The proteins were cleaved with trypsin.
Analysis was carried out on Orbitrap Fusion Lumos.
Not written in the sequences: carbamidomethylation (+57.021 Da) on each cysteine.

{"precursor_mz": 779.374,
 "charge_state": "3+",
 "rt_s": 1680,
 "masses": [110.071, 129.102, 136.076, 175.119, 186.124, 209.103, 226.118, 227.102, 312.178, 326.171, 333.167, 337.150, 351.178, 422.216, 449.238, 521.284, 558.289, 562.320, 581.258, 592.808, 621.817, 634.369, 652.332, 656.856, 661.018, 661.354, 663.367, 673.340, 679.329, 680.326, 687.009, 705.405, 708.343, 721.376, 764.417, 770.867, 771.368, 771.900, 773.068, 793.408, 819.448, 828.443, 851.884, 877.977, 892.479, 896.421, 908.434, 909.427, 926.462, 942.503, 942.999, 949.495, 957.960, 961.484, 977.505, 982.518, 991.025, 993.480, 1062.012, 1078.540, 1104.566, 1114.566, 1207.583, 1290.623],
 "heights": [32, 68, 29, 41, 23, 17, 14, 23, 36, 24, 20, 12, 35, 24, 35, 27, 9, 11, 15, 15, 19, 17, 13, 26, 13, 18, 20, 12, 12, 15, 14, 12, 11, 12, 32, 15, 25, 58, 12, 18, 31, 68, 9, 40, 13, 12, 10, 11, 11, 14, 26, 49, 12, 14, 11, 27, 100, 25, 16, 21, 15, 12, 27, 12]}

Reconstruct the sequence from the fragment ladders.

Precursor m/z = 779.374, charge = 3+, neutral mass = 2335.100 Da.

y series, read from the C-terminus, starting from water plus a proton (19.018):
y1 175.119: +156.101 = R
y2 312.178: +137.059 = H
y3 449.238: +137.060 = H
y4 562.320: +113.082 = L/I
y5 663.367: +101.047 = T
y6 764.417: +101.050 = T
y7 892.479: +128.062 = Q
y8 949.495: +57.016 = G
y9 1078.540: +129.045 = E
y10 1207.583: +129.043 = E
Remaining mass between the last y ion and MH+: 1128.52 = a gap of unknown composition

Series: b; read from: N-terminus; start: a proton (1.007):
b 351.178: +350.171 = a gap of unknown composition
b 422.216: +71.038 = A
b 521.284: +99.068 = V
b 634.369: +113.085 = L/I
b 705.405: +71.036 = A
b 819.448: +114.043 = N
b 982.518: +163.070 = Y

Between the cleavages of b 982.518 and y 1207.583, by the precursor mass: 147.01 = M(+15.99)

Combined: [350.171]AVLANYM[+15.9949]EEGQTTLHHR. These steps give only the mass of each gap. I and L are not distinguished.

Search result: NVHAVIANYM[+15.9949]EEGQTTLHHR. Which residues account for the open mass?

The gap of 350.171 is NVH, calculated 350.170.
Calculated mass 2335.113 Da; observed 2335.100 Da.

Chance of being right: 99%
Fragment annotation:
175.119 → y1
312.178 → y2
449.238 → y3
562.320 → y4
663.367 → y5
764.417 → y6
892.479 → y7
949.495 → y8
1078.540 → y9
1207.583 → y10
851.884 → y14 2+
908.434 → y15 2+
957.960 → y16 2+
993.480 → y17 2+
1062.012 → y18 2+
708.343 → y18 3+
351.178 → b3
422.216 → b4
521.284 → b5
634.369 → b6
705.405 → b7
819.448 → b8
982.518 → b9
1290.623 → y11-CH4SO
961.484 → y17-CH4SO 2+
333.167 → b3-H2O
186.124 → a2
209.103 → int HA
110.071 → imm(H)
136.076 → imm(Y)